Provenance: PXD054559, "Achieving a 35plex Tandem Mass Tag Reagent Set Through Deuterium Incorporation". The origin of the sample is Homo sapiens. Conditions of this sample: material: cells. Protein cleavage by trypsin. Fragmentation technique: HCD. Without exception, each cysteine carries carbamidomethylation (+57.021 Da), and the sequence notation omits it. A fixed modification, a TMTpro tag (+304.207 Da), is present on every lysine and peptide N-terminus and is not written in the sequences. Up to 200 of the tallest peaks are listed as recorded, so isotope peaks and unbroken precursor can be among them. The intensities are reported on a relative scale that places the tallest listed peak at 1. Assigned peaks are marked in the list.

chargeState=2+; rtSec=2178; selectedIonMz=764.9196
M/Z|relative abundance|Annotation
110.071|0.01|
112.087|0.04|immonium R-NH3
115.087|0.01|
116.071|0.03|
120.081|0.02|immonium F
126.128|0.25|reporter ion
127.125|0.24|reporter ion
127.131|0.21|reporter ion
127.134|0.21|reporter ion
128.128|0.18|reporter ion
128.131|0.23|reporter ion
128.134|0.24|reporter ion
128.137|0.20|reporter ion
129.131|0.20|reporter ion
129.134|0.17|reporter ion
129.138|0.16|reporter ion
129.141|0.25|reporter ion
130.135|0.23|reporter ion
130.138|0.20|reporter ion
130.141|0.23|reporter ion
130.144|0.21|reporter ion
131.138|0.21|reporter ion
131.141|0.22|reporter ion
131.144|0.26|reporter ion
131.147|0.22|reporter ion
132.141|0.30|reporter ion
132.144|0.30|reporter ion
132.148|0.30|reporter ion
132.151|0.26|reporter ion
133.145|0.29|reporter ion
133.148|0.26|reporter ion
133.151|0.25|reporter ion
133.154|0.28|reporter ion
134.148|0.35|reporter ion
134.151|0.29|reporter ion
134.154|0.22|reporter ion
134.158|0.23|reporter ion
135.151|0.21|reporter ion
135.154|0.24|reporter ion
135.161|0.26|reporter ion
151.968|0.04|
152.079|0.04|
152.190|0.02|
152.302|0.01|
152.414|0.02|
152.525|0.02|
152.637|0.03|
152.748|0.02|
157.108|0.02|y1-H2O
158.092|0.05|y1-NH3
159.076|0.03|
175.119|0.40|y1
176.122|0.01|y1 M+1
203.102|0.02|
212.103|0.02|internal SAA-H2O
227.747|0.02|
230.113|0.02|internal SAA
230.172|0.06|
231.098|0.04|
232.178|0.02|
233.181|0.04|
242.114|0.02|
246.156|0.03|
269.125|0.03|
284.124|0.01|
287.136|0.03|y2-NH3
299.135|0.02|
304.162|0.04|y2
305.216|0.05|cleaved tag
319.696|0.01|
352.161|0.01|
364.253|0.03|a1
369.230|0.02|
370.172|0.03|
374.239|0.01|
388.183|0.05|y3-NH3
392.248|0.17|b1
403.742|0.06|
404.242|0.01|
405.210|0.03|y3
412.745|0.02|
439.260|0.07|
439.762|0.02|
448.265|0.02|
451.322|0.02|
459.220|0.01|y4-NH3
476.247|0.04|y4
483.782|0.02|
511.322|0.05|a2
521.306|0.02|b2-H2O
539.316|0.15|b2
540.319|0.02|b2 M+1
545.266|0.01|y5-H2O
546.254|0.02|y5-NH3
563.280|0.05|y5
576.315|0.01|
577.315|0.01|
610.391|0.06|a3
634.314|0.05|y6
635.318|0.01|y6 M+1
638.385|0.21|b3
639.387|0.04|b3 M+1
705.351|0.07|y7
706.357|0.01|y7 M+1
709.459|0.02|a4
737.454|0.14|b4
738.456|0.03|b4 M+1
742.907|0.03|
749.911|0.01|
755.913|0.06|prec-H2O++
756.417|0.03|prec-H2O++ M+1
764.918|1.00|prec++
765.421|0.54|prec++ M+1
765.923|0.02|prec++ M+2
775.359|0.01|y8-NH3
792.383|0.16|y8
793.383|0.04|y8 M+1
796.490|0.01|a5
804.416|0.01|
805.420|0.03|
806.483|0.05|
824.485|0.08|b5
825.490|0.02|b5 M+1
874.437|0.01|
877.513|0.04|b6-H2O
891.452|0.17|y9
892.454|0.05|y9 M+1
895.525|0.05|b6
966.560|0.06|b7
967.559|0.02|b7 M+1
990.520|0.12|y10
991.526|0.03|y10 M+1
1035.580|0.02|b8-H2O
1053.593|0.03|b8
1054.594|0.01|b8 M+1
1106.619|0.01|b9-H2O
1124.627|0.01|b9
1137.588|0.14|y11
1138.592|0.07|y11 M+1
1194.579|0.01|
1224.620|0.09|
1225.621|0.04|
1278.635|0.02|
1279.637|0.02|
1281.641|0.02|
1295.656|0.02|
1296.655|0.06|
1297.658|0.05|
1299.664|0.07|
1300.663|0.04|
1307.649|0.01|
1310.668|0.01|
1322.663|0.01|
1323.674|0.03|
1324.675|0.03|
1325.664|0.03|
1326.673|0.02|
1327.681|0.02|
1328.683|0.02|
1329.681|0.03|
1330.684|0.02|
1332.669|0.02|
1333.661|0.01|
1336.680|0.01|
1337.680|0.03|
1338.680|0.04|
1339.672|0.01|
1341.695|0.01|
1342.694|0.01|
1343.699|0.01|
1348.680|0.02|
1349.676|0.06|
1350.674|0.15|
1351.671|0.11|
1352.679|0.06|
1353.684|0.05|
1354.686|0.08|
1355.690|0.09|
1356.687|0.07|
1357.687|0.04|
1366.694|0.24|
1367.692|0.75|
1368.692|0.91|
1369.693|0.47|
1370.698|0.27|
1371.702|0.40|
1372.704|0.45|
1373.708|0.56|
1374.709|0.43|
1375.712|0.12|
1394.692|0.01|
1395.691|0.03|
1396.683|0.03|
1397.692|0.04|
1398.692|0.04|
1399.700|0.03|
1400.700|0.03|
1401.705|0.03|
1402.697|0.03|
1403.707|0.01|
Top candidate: SFVVSAASATER
Match probability: 99%
PTMs: only the fixed ones; Chemical formula: C60[13C]7H110N16[15N]2O22; Calculated mass: 1527.8218 Da; Intensity explained: 64%; Precursor neutral mass: 1527.825 Da